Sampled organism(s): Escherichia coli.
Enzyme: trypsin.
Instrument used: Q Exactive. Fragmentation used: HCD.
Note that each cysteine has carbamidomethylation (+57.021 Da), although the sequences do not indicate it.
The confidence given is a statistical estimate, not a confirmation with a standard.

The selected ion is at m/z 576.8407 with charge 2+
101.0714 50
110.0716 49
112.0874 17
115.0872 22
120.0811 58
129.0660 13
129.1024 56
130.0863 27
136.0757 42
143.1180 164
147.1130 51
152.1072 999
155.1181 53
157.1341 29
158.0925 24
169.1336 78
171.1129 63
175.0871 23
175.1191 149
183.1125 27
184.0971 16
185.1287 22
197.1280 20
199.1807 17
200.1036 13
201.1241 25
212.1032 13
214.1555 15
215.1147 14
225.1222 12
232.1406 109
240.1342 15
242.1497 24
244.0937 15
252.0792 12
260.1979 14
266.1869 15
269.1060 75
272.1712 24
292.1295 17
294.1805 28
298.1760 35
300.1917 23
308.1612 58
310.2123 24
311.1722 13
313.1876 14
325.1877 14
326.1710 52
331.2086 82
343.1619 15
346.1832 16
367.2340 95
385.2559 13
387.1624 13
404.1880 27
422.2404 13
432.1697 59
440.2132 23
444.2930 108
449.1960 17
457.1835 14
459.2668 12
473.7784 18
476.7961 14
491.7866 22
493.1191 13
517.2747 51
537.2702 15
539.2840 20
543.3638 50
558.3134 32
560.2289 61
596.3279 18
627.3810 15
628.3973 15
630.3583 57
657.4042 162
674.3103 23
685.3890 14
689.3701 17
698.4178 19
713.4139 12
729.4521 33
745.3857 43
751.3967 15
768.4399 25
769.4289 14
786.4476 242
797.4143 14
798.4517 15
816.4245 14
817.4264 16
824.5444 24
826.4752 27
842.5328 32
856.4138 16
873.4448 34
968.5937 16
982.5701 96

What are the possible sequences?
GLK(+68.03)ENVIVGR - 0.99

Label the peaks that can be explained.
immonium R-NH3	112.0874
a2	143.1180
y1-NH3	158.0925
b2	171.1129
y1	175.1191
y2-NH3	215.1147
y2	232.1406
y3	331.2086
int(ENV)	343.1619
b3	367.2340
int(K(+68.03)EN)	440.2132
y4	444.2930
y8²⁺	491.7866
int(K(+68.03)ENV)	539.2840
y5	543.3638
y6	657.4042
y7-H2O	768.4399
y7	786.4476
y8	982.5701

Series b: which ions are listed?
b2 and b3.

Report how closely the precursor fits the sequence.
Theoretical m/z = 576.8404, thus error = +0.5 ppm.